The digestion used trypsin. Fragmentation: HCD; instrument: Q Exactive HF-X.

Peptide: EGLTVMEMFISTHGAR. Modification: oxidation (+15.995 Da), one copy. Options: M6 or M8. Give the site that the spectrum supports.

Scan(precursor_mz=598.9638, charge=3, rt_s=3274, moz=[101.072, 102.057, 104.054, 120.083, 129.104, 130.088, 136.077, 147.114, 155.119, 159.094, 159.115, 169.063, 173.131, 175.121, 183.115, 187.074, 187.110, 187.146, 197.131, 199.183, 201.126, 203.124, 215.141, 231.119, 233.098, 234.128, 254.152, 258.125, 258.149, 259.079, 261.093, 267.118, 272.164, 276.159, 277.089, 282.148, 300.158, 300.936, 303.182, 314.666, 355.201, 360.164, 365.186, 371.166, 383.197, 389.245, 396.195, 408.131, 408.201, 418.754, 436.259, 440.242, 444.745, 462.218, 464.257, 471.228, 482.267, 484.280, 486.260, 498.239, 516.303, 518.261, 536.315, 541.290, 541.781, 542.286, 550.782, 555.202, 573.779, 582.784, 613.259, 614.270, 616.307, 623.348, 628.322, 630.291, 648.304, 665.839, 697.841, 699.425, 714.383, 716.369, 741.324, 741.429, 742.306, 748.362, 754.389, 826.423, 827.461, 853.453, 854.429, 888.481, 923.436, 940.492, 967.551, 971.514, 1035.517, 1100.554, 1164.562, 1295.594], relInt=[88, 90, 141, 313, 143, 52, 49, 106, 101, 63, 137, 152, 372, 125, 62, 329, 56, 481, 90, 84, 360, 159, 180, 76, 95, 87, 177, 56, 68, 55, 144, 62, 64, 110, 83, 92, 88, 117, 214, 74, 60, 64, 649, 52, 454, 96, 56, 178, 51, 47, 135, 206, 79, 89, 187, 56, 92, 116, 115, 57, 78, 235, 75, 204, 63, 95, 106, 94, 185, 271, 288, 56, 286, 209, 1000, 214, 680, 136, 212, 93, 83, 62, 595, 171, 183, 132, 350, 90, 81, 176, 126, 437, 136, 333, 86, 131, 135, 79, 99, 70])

The modification lies on M8, hence EGLTVMEM[Oxidation]FISTHGAR. The assignment to M8 agrees with y9++ at 518.261, y10++ at 582.784 and y9 at 1035.517, while the assignment to M6 does not.

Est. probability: 99%
Assigned peaks:
628.32  y6
648.30  y11++
383.20  b4-H2O
888.48  y8
187.07  b2
120.08  imm(F)
616.31  y11-CH4SO++
582.78  y10++
518.26  y9++
303.18  y3
697.84  y12++
440.24  y4
541.29  y5
573.78  y10-H2O++
408.13  internal MEM[Oxidation]
169.06  b2-H2O
104.05  imm(M)
665.84  y12-CH4SO++
1035.52  y9
748.36  y13++
971.51  y9-CH4SO
175.12  y1
486.26  y9-CH4SO++
550.78  y10-CH4SO++
1164.56  y10
555.20  internal MEM[Oxidation]F
282.15  b3-H2O
482.27  b5-H2O
102.06  a1
300.16  b3
444.75  y8++
314.67  y6++
1295.59  y11
360.16  internal VME
272.16  a3
716.37  y13-CH4SO++
408.20  internal M[Oxidation]FI
Apparently also in the isolation window: RPEDDQISVMSFIEK (3+), giving y1 147.11, y2 276.16, y3 389.25, b4 498.24, y4 536.32, y5 623.35, b6 741.32, y6 754.39, y8 940.49